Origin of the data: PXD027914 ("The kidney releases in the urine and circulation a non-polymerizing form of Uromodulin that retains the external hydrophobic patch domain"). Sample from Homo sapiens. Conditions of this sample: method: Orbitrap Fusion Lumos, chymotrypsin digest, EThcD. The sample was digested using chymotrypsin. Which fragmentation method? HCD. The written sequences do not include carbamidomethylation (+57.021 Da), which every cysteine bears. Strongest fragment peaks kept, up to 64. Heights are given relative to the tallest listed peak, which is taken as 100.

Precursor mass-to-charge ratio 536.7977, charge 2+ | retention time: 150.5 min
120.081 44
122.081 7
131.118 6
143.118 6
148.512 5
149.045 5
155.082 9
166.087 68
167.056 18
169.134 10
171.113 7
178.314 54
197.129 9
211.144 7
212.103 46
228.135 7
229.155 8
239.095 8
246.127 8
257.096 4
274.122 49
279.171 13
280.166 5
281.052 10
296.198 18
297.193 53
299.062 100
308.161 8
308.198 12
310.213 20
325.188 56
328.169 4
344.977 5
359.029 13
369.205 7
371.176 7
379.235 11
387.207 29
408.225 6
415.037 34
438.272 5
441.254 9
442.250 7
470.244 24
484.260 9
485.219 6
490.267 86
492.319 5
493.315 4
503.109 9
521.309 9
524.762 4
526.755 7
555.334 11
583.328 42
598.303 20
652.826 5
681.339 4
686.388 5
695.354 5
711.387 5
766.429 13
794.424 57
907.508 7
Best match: ICLPVPGGLF [very strong, 99%]
Modifications: only the fixed ones
Precursor error: +2.0 ppm
Intensity explained: 53%
Protein match: Low-density lipoprotein receptor-related protein 2 (LRP2, P98164)
Order not fixed by the main ion series: I1-C2, P6-G8
Peaks accounted for:
120.081 44 F immonium
122.081 7 none
131.118 6 none
143.118 6 none
148.512 5 none
149.045 5 none
155.082 9 none
166.087 68 y1
167.056 18 none
169.134 10 none
171.113 7 none
178.314 54 none
197.129 9 none
211.144 7 none
212.103 46 int. PGG
228.135 7 int. GGL
229.155 8 none
239.095 8 none
246.127 8 a2
257.096 4 none
274.122 49 b2
279.171 13 y2
280.166 5 none
281.052 10 none
296.198 18 none
297.193 53 none
299.062 100 none
308.161 8 none
308.198 12 none
310.213 20 int. LPV
325.188 56 int. PGGL
328.169 4 none
344.977 5 none
359.029 13 none
369.205 7 none
371.176 7 int. CLP
379.235 11 none
387.207 29 b3
408.225 6 int. PVPGG
415.037 34 none
438.272 5 none
441.254 9 none
442.250 7 none
470.244 24 int. CLPV
484.260 9 b4
485.219 6 none
490.267 86 y5
492.319 5 none
493.315 4 none
503.109 9 none
521.309 9 int. PVPGGL
524.762 4 none
526.755 7 none
555.334 11 a5
583.328 42 b5
598.303 20 none
652.826 5 none
681.339 4 none
686.388 5 y7
695.354 5 none
711.387 5 none
766.429 13 a8
794.424 57 b8
907.508 7 b9